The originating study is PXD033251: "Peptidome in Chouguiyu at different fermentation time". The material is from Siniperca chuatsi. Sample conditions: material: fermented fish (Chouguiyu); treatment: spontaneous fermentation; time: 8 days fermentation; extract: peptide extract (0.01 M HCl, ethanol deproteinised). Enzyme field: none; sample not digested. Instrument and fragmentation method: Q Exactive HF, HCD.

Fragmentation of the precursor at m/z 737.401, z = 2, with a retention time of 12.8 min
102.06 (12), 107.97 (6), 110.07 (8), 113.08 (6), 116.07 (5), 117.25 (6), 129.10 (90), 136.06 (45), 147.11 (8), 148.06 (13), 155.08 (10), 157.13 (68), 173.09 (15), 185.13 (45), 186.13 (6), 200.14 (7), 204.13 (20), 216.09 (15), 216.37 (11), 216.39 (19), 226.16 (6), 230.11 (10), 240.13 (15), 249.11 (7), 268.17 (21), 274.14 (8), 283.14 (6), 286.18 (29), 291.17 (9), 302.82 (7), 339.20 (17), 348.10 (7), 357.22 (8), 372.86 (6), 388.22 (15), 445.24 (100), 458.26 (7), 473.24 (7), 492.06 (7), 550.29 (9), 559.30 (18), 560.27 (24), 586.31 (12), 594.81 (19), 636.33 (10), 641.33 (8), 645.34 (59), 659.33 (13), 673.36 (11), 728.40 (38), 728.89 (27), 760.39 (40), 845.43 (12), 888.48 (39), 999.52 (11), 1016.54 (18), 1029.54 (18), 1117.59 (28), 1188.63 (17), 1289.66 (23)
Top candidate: AITATQKTVDGPSGK - 0.99
Elemental formula: C62H108N18O23; Calculated mass: 1472.7835 Da; Share of listed intensity explained: 79%; Cleavages seen: 13 of 14; Protein match: Glyceraldehyde-3-phosphate dehydrogenase (D7RF66); Position in protein: 178-192
Peak assignments: 147.11 -> y1 | 204.13 -> y2 | 291.17 -> y3 | 388.22 -> y4 | 445.24 -> y5 | 560.27 -> y6 | 659.33 -> y7 | 760.39 -> y8 | 888.48 -> y9 | 1016.54 -> y10 | 1117.59 -> y11 | 559.30 -> y11^2 | 1188.63 -> y12 | 594.81 -> y12^2 | 1289.66 -> y13 | 645.34 -> y13^2 | 185.13 -> b2 | 286.18 -> b3 | 357.22 -> b4 | 458.26 -> b5 | 586.31 -> b6 | 1029.54 -> b10 | 129.10 -> y1-18 | 186.13 -> y2-18 | 274.14 -> y3-17 | 641.33 -> y7-18 | 999.52 -> y10-17 | 550.29 -> y11-18^2 | 636.33 -> y13-18^2 | 268.17 -> b3-18 | 339.20 -> b4-18 | 157.13 -> a2 | 728.40 -> precursor-18^2 | 728.89 -> precursor-17^2 | 155.08 -> int GP | 173.09 -> int TA | 230.11 -> int TQ